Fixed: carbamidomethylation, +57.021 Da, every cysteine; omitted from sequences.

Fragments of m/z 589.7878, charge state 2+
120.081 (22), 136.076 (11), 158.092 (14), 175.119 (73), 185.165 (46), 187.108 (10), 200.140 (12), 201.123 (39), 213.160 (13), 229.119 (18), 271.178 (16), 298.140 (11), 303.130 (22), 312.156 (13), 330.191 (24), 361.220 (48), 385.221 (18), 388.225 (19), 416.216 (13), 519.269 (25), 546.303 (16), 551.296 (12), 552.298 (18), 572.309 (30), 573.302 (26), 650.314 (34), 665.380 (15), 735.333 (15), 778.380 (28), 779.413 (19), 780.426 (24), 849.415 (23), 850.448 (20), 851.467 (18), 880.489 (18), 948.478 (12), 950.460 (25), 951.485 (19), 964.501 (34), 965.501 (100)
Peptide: DLTAQMMAAAR
Confidence: 99%
Mods: none; Molecular formula: C47H83N15O16S2; Theoretical neutral mass: 1177.5584 Da; Precursor error: +2.3 ppm; Matched intensity: 32%; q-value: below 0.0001; From protein: UvrABC system protein B (uvrB, P9WFC7); Species: Mycobacterium tuberculosis; Measured neutral mass: 1177.561 Da
Ion assignments: 175.119 is y1 | 388.225 is y4 | 519.269 is y5 | 650.314 is y6 | 778.380 is y7 | 849.415 is y8 | 950.460 is y9 | 229.119 is b2 | 158.092 is y1-NH3 | 312.156 is b3-H2O | 201.123 is a2

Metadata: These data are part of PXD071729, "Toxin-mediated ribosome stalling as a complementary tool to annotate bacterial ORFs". The sample material stems from Mycobacterium tuberculosis H37Rv. Digestion of the proteins employed trypsin. What were the spectra measured on? Orbitrap Eclipse.